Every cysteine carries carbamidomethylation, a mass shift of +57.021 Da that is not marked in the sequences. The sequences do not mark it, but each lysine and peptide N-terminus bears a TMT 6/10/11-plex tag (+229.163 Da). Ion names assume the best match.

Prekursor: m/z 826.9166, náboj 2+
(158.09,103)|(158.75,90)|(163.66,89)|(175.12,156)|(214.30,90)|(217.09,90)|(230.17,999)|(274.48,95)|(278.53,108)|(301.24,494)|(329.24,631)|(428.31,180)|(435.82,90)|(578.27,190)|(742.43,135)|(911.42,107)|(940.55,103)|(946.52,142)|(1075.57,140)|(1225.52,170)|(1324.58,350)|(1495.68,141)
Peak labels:
230.17	intact tag
329.24	b1
301.24	a1
1324.58	y13
578.27	y5
428.31	b2
1225.52	y12
175.12	y1
946.52	b8
1075.57	b9
742.43	b6
911.42	y8
158.09	y1-NH3
Likeliest peptide: VVGAGEFGEVCSGR
ID confidence: fairly confident
PTMs: only the fixed ones; Chemical formula: C67[13C]4H114N19[15N]O23S; Calculated monoisotopic mass: 1651.8191 Da; Mass error: -0.3 ppm; Share of listed intensity explained: 81%; Cleavages seen: 6 of 13; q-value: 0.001; Protein: Ephrin type-A receptor 3 (EPHA3, P29320); Species: Homo sapiens; Neutral mass: 1651.819 Da; Order not fixed by the main ion series: G3-E6, F7-G8, V10-G13

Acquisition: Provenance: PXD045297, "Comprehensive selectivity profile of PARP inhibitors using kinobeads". The sample was obtained from Homo sapiens. Proteins were cut into peptides with trypsin.